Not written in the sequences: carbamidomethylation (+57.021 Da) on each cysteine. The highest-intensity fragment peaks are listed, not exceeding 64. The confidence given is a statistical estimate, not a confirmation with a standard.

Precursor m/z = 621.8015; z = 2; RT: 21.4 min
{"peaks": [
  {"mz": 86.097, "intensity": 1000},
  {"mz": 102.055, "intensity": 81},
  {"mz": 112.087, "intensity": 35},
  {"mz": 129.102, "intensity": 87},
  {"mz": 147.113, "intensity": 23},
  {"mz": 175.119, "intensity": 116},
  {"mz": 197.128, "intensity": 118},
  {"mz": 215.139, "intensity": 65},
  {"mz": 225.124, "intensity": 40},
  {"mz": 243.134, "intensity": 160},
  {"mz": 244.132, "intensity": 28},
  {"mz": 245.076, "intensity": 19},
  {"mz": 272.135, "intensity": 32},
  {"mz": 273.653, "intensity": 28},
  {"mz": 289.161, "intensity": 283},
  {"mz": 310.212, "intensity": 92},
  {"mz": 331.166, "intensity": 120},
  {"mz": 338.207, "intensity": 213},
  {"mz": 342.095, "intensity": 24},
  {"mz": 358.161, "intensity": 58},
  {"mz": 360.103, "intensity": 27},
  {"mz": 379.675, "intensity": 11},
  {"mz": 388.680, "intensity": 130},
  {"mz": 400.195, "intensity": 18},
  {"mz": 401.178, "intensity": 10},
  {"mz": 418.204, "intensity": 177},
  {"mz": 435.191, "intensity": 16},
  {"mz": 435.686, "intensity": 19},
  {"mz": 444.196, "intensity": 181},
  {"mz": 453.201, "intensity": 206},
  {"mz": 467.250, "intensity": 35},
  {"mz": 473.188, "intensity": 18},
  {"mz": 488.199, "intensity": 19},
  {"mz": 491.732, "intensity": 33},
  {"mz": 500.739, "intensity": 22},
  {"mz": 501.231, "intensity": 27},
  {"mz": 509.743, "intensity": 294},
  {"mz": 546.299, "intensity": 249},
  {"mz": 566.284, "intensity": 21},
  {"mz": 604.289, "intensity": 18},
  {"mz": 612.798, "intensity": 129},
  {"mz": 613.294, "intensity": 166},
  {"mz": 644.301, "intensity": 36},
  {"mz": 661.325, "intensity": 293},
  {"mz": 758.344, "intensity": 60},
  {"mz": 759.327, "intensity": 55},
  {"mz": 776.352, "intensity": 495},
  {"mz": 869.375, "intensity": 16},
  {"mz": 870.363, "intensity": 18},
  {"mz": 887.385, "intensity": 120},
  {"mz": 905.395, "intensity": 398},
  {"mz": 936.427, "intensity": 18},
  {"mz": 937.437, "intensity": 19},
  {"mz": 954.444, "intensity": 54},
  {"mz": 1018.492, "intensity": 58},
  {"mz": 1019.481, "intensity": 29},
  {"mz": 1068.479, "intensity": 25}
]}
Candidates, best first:
1. [Gln->pyro-Glu]-QLLEDDKENR: near certain
Formula: C51H83N15O21
Monoisotopic mass: 1241.5888 Da
Bonds covered: 9 of 9
Protein match: Poly [ADP-ribose] polymerase 1 (PARP1, P09874)
Protein positions: 573-582
Observed mass: 1241.588 Da
Order not fixed by the main ion series: none
Assigned peaks: 175.119 y1, 289.161 y2, 418.204 y3, 546.299 y4, 661.325 y5, 331.166 y5++, 776.352 y6, 388.680 y6++, 905.395 y7, 453.201 y7++, 509.743 y8++, 566.284 y9++, 225.124 b2, 338.207 b3, 467.250 b4, 954.444 b8, 1068.479 b9, 272.135 y2-NH3, 400.195 y3-H2O, 401.178 y3-NH3, 644.301 y5-NH3, 758.344 y6-H2O, 759.327 y6-NH3, 379.675 y6-H2O++, 887.385 y7-H2O, 444.196 y7-H2O++, 500.739 y8-H2O++, 501.231 y8-NH3++, 936.427 b8-H2O, 197.128 a2, 310.212 a3, 612.798 precursor-H2O++, 613.294 precursor-NH3++, 215.139 int LE-CO, 243.134 int LE, 245.076 int ED, 342.095 int EDD-H2O, 358.161 int LED, 360.103 int EDD, 473.188 int LEDD, 488.199 int EDDK, 86.097 immonium L/I, 102.055 immonium E, 112.087 immonium R-NH3, 937.437 b8-H2O isotope

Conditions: The sample was prepared from Homo sapiens. Experimental condition: run type: fraction series; strain: Hep3B; material: cells; health: hepatocellular carcinoma; method: Q Exactive, data-dependent LC-MS/MS; fraction: fraction 13. Fragmentation was carried out by HCD.